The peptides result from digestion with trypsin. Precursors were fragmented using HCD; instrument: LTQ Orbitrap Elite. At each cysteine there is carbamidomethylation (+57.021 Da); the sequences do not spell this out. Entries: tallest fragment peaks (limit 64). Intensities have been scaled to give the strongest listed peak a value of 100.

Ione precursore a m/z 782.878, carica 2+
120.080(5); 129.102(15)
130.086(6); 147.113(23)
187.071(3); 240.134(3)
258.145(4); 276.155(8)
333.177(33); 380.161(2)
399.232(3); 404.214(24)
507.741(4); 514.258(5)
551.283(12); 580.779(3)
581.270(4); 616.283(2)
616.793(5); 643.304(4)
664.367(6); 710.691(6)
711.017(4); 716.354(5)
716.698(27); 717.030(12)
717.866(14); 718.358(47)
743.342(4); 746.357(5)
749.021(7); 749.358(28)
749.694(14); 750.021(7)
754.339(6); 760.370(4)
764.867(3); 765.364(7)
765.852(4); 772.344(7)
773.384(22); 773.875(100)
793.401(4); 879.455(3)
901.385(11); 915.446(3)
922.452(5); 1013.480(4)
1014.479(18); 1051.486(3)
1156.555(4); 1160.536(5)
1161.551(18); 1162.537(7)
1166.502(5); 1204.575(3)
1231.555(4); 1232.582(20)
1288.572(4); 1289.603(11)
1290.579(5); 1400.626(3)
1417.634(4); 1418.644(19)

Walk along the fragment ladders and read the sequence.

The precursor appears at m/z 782.878 with charge 2+; its neutral mass is 1563.741 Da.

y ions, from the C-terminus, starting at water plus a proton (19.018):
y1 147.113: +128.095 = K
y2 276.155: +129.042 = E
y3 333.177: +57.022 = G
y4 404.214: +71.037 = A
y5 551.283: +147.069 = F
y6 664.367: +113.084 = L/I
y7 793.401: +129.034 = a mass that would fit E
y8 922.452: +129.051 = E
y9 1051.486: +129.034 = E
Mass difference, last y ion to MH+: 513.26 = unidentified residues

With a proton (1.007) as the starting point, the b ladder from the N-terminus reads:
b? 399.232: +398.225 = unidentified residues
b? 514.258: +115.026 = D
b? 643.304: +129.046 = E
b? 772.344: +129.040 = E
b? 901.385: +129.041 = a mass that would fit E
b? 1014.479: +113.094 = L/I
b? 1161.551: +147.072 = F
b? 1232.582: +71.031 = A
b? 1289.603: +57.021 = G
b? 1418.644: +129.041 = E
Spacing between the final b ion and MH+ minus water: 128.09 = K

Result: [398.225]DEE[129.041]LFAGEK, incomplete where a mass is shown. L = Leu or Ile.

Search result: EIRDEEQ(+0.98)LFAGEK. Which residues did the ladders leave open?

The gap of 398.225 is EIR, calculated 398.228.
The gap of 129.041 is Q(+0.98), calculated 129.043.
Calculated mass 1563.742 Da; observed 1563.741 Da.

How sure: almost certain
Peak identities:
  120.080 imm F
  129.102 y1-H2O
  130.086 y1-NH3
  147.113 y1
  187.071 int(GE)
  258.145 y2-H2O
  276.155 y2
  333.177 y3
  399.232 b3
  404.214 y4
  507.741 b8++
  514.258 b4
  551.283 y5
  581.270 b9++
  616.793 b10++
  643.304 b5
  664.367 y6
  718.358 y12++
  754.339 b6-H2O
  772.344 b6
  773.875 precursor-H2O++
  793.401 y7
  901.385 b7
  922.452 y8
  1014.479 b8
  1051.486 y9
  1161.551 b9
  1232.582 b10
  1289.603 b11
  1400.626 b12-H2O
  1418.644 b12